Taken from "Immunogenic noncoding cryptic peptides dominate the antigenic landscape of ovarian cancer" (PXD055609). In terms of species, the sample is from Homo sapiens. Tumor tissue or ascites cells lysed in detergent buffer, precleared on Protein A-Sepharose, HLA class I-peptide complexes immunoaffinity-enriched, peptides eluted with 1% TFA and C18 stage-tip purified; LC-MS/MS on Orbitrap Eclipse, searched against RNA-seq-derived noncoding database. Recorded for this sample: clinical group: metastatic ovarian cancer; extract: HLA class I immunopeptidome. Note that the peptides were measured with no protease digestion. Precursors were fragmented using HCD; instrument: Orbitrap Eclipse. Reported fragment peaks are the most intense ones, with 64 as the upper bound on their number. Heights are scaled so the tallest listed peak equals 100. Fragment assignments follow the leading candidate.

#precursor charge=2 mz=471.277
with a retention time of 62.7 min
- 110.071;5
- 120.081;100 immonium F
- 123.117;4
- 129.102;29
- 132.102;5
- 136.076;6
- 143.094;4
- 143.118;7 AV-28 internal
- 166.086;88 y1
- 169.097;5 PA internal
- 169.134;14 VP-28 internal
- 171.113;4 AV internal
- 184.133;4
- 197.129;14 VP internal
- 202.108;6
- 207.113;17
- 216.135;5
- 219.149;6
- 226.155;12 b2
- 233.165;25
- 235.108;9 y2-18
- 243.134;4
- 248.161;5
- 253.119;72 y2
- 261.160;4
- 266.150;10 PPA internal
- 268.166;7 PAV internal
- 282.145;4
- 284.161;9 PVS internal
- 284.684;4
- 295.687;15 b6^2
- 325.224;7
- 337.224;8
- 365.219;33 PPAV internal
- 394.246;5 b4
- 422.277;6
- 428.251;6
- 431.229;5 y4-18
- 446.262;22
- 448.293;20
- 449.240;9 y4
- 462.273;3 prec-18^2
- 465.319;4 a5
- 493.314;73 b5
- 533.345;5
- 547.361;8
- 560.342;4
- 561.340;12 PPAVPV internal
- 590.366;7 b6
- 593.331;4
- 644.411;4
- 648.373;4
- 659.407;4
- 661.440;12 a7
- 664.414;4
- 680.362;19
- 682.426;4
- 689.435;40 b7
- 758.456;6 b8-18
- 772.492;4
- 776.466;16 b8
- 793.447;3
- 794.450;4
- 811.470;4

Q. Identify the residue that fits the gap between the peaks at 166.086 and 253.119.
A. The separation is 87.033, consistent with serine (S) at residue mass 87.032.

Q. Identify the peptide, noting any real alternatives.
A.
1. KPPAVPVSF	near certain, 99%

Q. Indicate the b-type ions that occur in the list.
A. b2, b4, b5, b6, b7 and b8.

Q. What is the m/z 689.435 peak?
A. m/z 689.435 is assigned as b7, that is, the first 7 residues (KPPAVPV), charge 1+.

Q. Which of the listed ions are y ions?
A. y1, y2 and y4.

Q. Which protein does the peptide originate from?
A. Microtubule-associated protein 1B (MAP1B, P46821), residues 1355 to 1363.